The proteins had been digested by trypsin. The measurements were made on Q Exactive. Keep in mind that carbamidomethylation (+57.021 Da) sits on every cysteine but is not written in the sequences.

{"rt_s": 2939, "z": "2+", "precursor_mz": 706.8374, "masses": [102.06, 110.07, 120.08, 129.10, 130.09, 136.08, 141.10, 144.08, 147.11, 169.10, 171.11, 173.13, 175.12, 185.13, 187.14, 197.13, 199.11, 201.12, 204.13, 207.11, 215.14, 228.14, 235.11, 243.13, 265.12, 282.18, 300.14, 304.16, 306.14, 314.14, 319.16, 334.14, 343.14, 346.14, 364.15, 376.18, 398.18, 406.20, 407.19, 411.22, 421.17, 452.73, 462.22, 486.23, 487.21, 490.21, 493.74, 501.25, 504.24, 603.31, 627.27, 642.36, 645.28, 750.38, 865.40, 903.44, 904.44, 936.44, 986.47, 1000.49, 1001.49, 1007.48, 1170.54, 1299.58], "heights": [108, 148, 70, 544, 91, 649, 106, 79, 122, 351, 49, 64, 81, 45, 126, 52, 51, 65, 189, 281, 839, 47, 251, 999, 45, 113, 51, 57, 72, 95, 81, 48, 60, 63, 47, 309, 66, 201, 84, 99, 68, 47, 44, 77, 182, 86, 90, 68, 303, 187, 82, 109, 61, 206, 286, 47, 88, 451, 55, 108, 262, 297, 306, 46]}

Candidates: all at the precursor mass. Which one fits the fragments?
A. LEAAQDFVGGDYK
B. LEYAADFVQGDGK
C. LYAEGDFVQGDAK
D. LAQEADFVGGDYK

It is B, LEYAADFVQGDGK.

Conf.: very high
Fragment assignments: 102.06 Imm-E; 120.08 Imm-F; 129.10 y1-H2O; 130.09 y1-NH3; 136.08 Imm-Y; 147.11 y1; 204.13 y2; 207.11 internal YA-CO; 215.14 a2; 228.14 internal VQ; 235.11 internal YA; 243.13 b2; 306.14 internal YAA; 319.16 y3; 334.14 internal ADF; 346.14 internal EYA-H2O; 364.15 internal EYA; 376.18 y4; 406.20 b3; 421.17 internal YAAD; 486.23 y5-H2O; 487.21 y5-NH3; 504.24 y5; 603.31 y6; 645.28 b6-H2O; 750.38 y7; 865.40 y8; 936.44 y9; 1007.48 y10; 1170.54 y11; 1299.58 y12